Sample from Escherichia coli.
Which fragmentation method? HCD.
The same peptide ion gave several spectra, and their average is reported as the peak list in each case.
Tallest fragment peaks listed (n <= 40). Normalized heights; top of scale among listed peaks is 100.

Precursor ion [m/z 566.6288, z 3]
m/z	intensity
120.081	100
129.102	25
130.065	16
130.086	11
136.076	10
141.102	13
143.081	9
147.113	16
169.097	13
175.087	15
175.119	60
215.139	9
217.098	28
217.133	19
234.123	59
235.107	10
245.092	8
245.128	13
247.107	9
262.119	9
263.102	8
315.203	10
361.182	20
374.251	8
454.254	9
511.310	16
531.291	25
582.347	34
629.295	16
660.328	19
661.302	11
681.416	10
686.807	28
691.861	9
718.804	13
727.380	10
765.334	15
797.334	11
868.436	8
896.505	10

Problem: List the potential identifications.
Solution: FPATENAANTVAHARK
Posterior probability: 0.99

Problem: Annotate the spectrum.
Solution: y1 = 147.113; y3 = 374.251; y4 = 511.310; y5 = 582.347; y6 = 681.416; y8 = 896.505; y13++ = 691.861; y14++ = 727.380; b2 = 245.128; y1-H2O = 129.102; y1-NH3 = 130.086; a2 = 217.133; imm(F) = 120.081

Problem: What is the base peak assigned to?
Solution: m/z 120.081, ion imm(F), the immonium ion of phenylalanine.

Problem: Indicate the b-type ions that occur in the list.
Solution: b2.